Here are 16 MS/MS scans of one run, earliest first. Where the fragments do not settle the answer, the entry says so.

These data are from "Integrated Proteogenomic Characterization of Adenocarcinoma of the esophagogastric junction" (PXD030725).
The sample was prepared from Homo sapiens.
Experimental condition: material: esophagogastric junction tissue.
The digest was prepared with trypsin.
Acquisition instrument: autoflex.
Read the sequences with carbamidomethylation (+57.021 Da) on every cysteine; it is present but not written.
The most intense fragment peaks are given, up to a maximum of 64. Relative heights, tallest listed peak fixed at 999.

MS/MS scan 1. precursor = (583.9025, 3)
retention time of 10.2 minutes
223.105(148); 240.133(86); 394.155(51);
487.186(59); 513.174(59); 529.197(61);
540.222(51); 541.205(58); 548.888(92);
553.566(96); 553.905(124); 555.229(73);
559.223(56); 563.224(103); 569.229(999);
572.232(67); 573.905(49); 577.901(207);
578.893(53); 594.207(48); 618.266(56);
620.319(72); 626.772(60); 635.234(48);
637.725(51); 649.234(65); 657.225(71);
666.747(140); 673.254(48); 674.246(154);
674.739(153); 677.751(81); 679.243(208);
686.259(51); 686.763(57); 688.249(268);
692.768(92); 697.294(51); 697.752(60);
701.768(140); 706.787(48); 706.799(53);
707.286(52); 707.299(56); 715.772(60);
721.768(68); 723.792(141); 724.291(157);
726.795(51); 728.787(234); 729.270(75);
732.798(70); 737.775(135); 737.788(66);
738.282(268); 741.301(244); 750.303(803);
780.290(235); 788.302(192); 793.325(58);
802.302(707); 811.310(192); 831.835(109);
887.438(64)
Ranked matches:
- SYSCQVTHEGSTVEK with a calcium ion in place of two protons (+37.947 Da) (unlocalised) [0.90]
Peak assignments: 750.303 y13^2+, 802.302 b14^2+, 688.249 b12^2+, 741.301 y13-H2O^2+, 728.787 b13-H2O^2+, 679.243 b12-H2O^2+, 577.901 parent-H2O^3+, 223.105 a2, 831.835 y14^2+, 729.270 b13-NH3^2+, 620.319 y6, 737.788 b13^2+, 626.772 y11^2+, 618.266 y11-NH3^2+, 707.286 b6-H2O, 394.155 y7^2+, 637.725 b11^2+, 706.787 y12^2+, 594.207 b10^2+

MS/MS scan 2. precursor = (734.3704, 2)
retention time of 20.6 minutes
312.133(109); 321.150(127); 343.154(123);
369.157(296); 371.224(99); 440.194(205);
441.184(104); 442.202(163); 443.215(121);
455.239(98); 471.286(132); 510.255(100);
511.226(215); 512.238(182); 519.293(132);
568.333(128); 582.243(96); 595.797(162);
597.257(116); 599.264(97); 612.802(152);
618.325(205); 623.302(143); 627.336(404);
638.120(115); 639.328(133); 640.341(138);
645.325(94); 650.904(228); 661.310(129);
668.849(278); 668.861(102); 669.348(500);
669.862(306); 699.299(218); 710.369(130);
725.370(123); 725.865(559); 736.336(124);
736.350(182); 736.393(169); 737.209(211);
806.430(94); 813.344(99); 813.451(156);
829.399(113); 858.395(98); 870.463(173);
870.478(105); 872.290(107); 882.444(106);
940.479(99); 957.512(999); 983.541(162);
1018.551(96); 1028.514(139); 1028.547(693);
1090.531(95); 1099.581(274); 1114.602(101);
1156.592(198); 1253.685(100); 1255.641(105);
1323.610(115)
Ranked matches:
- [Delta:H(2)C(2)]-MGPGAASGGERPNLK [0.70]
Peak assignments: 957.512 y9, 1028.547 y10, 725.865 parent-NH3^2+, 627.336 y13^2+, 369.157 b4, 1099.581 y11, 511.226 b6, 440.194 b5, 618.325 y13-H2O^2+, 1156.592 y12, 813.451 y7, 471.286 y4, 661.310 b14^2+, 725.370 parent-H2O^2+, 312.133 b3, 870.478 y8, 940.479 y9-NH3

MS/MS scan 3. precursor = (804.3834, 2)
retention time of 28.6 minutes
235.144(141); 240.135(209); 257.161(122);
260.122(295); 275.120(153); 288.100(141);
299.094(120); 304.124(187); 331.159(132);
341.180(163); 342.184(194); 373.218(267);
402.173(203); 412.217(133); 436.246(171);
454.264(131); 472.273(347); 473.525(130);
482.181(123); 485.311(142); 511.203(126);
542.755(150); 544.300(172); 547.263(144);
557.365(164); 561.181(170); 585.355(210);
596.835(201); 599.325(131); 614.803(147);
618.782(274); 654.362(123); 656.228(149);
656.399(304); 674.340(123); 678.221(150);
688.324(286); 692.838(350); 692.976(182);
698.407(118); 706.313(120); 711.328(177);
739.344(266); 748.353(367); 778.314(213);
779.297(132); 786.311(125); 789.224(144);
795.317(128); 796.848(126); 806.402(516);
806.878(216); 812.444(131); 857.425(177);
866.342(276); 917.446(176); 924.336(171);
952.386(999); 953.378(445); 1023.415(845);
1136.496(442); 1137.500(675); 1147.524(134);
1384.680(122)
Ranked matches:
- ITGTVLASSGDDGCVR [0.80]
Peak assignments: 952.386 y9, 1023.415 y10, 1136.496 y11, 472.273 b5, 656.399 b7, 260.122 int. TGT, 688.324 y14-H2O^2+, 739.344 y15-NH3^2+, 778.314 y7, 585.355 b6, 557.365 a6, 454.264 b5-H2O, 812.444 b9-H2O, 257.161 y2-NH3

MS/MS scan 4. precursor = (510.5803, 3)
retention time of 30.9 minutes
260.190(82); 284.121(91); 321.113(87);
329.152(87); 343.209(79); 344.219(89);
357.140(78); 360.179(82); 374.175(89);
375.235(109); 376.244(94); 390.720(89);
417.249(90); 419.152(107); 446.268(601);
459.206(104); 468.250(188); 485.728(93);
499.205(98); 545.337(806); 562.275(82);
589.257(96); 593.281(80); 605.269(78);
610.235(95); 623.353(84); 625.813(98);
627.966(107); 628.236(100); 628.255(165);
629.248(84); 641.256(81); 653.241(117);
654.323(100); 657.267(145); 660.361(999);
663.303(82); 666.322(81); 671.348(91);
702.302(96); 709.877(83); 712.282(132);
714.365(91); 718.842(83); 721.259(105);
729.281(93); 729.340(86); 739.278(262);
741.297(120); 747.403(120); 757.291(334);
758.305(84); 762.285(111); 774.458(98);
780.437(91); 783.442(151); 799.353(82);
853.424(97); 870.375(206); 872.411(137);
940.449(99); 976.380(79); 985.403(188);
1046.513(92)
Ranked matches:
- MGHSNTEIDVASLR [0.99]
Theoretical neutral mass: 1528.7304 Da | Explained intensity: 44% | Bonds covered: 7 of 13 | Organism: Homo sapiens | Cleavage: one end was not made by the enzyme
Peak assignments: 660.361 y6, 545.337 y5, 446.268 y4, 757.291 b7, 739.278 b7-H2O, 870.375 b8, 985.403 b9, 628.255 b6, 375.235 y3, 459.206 int. TEID, 610.235 b6-H2O, 671.348 y12^2+

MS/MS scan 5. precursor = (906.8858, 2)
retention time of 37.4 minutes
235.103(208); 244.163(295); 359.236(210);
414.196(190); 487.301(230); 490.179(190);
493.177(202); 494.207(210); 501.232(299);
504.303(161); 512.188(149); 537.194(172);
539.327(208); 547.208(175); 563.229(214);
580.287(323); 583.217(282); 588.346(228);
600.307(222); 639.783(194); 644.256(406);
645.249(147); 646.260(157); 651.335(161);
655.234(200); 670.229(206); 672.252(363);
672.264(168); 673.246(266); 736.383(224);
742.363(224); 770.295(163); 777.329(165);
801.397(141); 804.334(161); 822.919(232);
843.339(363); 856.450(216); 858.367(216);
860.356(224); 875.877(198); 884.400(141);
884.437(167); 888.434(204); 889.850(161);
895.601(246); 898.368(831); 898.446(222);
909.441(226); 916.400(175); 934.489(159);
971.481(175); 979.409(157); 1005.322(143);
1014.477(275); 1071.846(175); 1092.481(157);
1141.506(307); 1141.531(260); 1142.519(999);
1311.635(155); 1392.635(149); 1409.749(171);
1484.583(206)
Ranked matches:
- PYCNHPCYAAMFGPK [0.55]
Peak assignments: 898.368 parent-NH3^2+, 644.256 a5, 672.252 b5, 1141.506 y10, 244.163 y2, 858.367 y14^2+, 655.234 b5-NH3, 639.783 y11^2+, 884.437 y8, 1392.635 y12

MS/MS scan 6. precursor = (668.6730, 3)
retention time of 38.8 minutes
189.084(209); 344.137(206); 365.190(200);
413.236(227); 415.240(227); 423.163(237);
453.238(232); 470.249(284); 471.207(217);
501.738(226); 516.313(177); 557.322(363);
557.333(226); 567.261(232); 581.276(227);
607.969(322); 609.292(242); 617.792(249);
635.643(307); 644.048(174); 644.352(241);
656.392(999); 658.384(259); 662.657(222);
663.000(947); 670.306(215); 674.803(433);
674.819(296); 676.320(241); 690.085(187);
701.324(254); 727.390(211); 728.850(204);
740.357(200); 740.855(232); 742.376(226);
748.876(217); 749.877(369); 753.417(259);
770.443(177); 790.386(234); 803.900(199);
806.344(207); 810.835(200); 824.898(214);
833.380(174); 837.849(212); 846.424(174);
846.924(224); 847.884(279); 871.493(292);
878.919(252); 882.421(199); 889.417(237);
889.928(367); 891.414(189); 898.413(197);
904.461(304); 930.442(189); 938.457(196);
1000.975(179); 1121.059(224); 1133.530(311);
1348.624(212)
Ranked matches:
- KVESLVNTN[Deamidated]GGPYHVNFK [0.60]
Peak assignments: 656.392 b6, 663.000 parent-NH3^3+, 1133.530 y10, 904.461 y7, 674.819 y12^2+, 871.493 b8, 753.417 b7-NH3, 617.792 y11^2+, 609.292 y11-NH3^2+, 644.352 y5, 790.386 y6-NH3, 567.261 y10^2+, 740.855 b14-NH3^2+, 557.333 b5, 846.924 b16-H2O^2+, 1348.624 y12, 740.357 b14-H2O^2+, 938.457 y17^2+, 770.443 b7

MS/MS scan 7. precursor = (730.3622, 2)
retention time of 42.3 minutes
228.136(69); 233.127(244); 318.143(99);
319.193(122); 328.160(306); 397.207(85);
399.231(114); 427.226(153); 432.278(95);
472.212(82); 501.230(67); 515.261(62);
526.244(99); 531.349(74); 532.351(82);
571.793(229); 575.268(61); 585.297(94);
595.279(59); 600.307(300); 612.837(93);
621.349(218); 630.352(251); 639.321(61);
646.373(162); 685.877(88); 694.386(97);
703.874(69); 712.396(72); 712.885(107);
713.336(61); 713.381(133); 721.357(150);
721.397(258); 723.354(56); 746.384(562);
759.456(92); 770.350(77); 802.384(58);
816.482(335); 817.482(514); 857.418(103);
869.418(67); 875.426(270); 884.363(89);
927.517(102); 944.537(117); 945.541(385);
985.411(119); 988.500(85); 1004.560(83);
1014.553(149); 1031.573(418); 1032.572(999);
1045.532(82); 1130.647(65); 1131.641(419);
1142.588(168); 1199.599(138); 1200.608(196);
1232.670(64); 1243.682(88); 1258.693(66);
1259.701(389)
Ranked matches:
- [Delta:H(2)C(2)]-AYGPGIEPTGNMVK [0.35]
Peak assignments: 746.384 y7, 600.307 y12^2+, 875.426 y8, 233.127 a2, 571.793 y11^2+, 1200.608 y12 isotope, 1142.588 y11, 721.357 parent-H2O^2+, 1199.599 y12, 857.418 y8-H2O, 318.143 b3, 585.297 b6, 397.207 int. PGIE, 988.500 y9, 472.212 b5, 1045.532 y10

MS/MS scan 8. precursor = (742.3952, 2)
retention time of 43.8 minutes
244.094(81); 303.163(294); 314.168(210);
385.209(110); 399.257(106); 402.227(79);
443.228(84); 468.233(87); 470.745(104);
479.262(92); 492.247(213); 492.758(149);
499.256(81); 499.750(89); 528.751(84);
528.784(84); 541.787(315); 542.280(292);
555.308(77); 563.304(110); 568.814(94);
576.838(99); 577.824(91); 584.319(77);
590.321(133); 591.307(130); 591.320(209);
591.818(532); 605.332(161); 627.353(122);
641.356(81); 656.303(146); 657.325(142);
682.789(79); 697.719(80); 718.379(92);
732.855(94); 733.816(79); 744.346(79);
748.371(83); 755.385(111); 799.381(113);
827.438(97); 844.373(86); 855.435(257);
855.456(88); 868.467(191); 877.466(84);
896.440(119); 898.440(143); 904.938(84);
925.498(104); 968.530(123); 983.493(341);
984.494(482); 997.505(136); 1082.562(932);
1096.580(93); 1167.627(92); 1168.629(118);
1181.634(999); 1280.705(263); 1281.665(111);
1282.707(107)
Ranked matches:
- ALEIYQHQVVVAN [0.99]
Theoretical neutral mass: 1482.7831 Da | Explained intensity: 45% | Bonds covered: 8 of 12 | Organism: Homo sapiens | Cleavage: one end was not made by the enzyme
Peak assignments: 1181.634 b10, 1082.562 b9, 983.493 b8, 541.787 b9^2+, 303.163 y3, 1280.705 b11, 855.435 b7, 492.247 b8^2+, 314.168 b3, 591.320 b10^2+, 590.321 b5, 1281.665 y11-H2O, 385.209 y4-NH3, 827.438 a7, 718.379 b6, 877.466 y8-NH3, 402.227 y4

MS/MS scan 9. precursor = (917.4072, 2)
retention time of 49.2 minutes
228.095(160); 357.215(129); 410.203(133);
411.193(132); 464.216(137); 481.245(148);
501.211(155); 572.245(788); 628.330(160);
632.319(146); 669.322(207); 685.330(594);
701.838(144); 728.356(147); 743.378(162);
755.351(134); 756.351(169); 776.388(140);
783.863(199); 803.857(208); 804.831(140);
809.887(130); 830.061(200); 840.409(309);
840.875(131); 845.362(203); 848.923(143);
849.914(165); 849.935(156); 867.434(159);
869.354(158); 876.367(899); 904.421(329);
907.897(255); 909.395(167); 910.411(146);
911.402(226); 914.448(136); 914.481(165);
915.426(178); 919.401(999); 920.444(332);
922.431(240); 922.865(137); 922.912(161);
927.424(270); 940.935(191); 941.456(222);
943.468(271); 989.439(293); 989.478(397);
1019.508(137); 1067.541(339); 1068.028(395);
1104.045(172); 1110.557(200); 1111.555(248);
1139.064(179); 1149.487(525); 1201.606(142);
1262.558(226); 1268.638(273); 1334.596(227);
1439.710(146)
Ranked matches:
- [Delta:H(2)C(2)]-SNLCALCIGDEQGENK [0.40]
Peak assignments: 876.367 y8, 572.245 b5, 685.330 b6, 1149.487 y10, 989.439 y9, 1262.558 y11, 803.857 y14^2+, 845.362 b7, 228.095 b2, 501.211 b4

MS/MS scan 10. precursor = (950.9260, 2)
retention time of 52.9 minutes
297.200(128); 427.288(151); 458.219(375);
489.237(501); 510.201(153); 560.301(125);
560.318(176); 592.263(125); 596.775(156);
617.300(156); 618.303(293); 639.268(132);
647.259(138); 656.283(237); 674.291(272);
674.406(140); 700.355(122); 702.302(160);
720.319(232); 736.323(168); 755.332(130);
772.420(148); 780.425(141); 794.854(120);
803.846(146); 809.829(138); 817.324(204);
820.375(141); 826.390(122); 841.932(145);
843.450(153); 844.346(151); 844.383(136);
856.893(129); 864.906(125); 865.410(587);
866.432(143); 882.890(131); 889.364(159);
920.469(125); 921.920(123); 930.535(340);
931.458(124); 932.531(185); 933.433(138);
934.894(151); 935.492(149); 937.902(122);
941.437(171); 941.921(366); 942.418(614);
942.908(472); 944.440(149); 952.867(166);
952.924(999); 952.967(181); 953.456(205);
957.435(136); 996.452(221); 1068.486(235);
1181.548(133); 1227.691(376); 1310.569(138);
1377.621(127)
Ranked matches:
- FNLDTENAMTFQENAR [0.80]
Peak assignments: 942.418 parent-NH3^2+, 865.410 y7, 489.237 y4, 941.921 parent-H2O^2+, 720.319 b6, 996.452 y8, 817.324 b7-NH3, 702.302 b6-H2O, 617.300 y5, 820.375 y14^2+, 1310.569 y11, 1181.548 y10, 755.332 y13-NH3^2+

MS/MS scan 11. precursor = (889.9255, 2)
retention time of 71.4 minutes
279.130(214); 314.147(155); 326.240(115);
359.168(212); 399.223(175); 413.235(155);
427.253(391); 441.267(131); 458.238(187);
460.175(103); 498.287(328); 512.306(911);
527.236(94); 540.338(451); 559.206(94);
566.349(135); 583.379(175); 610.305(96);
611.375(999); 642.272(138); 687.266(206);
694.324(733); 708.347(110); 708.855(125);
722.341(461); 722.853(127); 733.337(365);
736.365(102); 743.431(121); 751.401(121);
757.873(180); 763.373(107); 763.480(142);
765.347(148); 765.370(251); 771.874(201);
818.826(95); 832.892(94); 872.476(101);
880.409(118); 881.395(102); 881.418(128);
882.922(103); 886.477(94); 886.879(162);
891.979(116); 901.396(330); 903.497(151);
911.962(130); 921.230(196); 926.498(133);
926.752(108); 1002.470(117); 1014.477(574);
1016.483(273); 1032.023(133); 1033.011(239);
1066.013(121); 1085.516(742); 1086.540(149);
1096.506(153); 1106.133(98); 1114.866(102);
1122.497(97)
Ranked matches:
- GGHFCGATLIAPNFVMS [0.99]
Theoretical neutral mass: 1777.8280 Da | Explained intensity: 31% | Bonds covered: 8 of 16 | Organism: Homo sapiens | Cleavage: one end was not made by the enzyme
Peak assignments: 1085.516 b11, 694.324 y6, 1014.477 b10, 722.341 b14^2+, 901.396 b9, 765.370 y7, 359.168 int. PNF, 687.266 b7, 771.874 b15^2+, 458.238 int. PNFV, 881.418 parent-NH3^2+, 763.373 b15-NH3^2+, 559.206 b5, 832.892 y15^2+

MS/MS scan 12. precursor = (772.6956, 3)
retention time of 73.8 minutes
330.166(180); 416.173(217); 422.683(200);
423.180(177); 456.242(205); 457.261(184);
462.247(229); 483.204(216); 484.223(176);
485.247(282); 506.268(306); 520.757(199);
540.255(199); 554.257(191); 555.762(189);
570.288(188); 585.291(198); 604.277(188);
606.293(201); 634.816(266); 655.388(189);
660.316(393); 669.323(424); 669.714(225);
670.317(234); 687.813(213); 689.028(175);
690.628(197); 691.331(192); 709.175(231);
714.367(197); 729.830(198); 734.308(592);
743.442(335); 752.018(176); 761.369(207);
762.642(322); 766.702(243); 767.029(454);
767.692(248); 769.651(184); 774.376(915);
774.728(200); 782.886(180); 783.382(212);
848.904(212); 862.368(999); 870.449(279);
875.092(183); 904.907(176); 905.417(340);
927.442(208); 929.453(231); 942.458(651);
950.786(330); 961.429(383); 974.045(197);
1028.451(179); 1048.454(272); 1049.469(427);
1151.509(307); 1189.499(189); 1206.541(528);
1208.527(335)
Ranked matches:
- LDVYLSHNPAGTSVQNMFHW [0.90]
Theoretical neutral mass: 2315.0793 Da | Explained intensity: 38% | Bonds covered: 7 of 19 | Organism: Homo sapiens | Cleavage: one end was not made by the enzyme
Peak assignments: 862.368 y6, 942.458 b8, 734.308 y5, 1206.541 y10, 767.029 parent-NH3^3+, 669.323 b13-H2O^2+, 961.429 y7, 905.417 b17-H2O^2+, 1048.454 y8, 634.816 b12^2+, 766.702 parent-H2O^3+, 416.173 int. MFH, 687.813 y12^2+, 783.382 b15-NH3^2+, 848.904 b16^2+, 1189.499 y10-NH3, 782.886 b15-H2O^2+, 423.180 y6-NH3^2+, 904.907 y16-NH3^2+

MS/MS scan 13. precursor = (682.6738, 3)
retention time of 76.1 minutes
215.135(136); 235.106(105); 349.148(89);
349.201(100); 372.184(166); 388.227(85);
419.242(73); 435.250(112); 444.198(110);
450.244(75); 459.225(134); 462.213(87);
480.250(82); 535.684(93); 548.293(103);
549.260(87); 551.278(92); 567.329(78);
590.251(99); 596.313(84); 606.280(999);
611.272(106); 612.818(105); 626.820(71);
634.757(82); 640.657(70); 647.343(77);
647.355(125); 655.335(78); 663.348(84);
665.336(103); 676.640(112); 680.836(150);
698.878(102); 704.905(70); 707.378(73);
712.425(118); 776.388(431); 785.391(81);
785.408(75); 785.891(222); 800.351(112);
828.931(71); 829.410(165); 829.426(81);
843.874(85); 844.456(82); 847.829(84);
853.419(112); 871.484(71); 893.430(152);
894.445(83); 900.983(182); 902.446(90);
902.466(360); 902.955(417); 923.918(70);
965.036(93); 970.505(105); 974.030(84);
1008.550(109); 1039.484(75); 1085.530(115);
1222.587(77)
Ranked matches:
- ELFSPLHALN[Deamidated]FGIGGDTTR [0.85]
Theoretical neutral mass: 2045.0218 Da | Explained intensity: 32% | Bonds covered: 8 of 18 | Organism: Homo sapiens
Peak assignments: 606.280 y6, 776.388 y8, 372.184 b3-H2O, 215.135 a2, 459.225 b4-H2O, 1008.550 b9, 902.446 y17^2+, 549.260 y5, 829.426 y16^2+ isotope, 655.335 b12-H2O^2+, 1222.587 y12, 785.408 y15^2+, 828.931 y16^2+, 626.820 b11-H2O^2+

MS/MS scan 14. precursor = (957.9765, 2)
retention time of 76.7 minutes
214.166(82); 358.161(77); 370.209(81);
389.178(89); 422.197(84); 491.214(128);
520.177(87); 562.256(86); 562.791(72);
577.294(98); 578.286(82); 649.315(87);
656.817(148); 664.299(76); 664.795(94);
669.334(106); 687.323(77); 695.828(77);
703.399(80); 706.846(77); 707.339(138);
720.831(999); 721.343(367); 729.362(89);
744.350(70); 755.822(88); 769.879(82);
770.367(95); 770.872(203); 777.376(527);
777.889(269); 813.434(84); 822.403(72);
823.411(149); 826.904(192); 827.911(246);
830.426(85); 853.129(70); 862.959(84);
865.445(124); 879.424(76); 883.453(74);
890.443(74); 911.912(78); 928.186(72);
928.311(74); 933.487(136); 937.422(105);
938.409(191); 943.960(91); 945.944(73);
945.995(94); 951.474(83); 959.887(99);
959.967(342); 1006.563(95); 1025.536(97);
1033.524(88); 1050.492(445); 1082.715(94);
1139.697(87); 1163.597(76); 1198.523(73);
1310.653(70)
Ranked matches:
- FQESLFIINNFANSDR [0.65]
Peak assignments: 1050.492 y9, 491.214 y4, 865.445 b7, 937.422 y8, 562.256 y5, 1163.597 y10, 1310.653 y11

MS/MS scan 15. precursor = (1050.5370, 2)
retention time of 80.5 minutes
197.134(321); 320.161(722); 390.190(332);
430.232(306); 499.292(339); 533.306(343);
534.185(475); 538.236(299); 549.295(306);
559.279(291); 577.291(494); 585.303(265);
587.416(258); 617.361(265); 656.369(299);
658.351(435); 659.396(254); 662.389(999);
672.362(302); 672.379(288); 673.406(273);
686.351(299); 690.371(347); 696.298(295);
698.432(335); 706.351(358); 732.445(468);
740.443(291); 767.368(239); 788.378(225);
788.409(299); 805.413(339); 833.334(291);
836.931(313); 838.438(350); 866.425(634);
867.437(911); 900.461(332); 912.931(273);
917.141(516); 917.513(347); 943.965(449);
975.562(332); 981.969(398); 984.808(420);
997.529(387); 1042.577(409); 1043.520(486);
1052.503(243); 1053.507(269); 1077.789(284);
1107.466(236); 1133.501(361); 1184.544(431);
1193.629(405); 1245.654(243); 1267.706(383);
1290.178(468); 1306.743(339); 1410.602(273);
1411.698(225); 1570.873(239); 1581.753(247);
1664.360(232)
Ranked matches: unknown

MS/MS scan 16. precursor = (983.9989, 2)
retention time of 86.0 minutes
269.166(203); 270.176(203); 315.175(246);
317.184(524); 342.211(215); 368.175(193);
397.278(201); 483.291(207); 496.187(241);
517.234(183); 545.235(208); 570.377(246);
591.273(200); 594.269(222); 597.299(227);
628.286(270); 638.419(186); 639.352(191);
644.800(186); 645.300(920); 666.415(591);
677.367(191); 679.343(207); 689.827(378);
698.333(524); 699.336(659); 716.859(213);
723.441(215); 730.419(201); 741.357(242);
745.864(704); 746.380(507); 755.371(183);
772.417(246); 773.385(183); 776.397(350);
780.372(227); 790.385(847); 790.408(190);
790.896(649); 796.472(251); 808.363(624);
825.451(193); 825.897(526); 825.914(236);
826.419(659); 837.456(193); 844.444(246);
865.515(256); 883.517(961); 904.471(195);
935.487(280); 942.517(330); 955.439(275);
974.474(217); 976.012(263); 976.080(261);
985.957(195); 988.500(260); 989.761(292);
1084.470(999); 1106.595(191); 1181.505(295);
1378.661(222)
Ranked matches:
- VSQMAQYFEPLTLAAVGAA [0.90]
Theoretical neutral mass: 1965.9870 Da | Explained intensity: 26% | Bonds covered: 6 of 18 | Organism: Homo sapiens | Cleavage: one end was not made by the enzyme
Peak assignments: 1084.470 b9, 883.517 y10, 645.300 b6, 808.363 b7, 317.184 y4, 955.439 b8, 628.286 b6-NH3, 865.515 y10-H2O, 780.372 a7, 1378.661 b12-NH3, 517.234 b5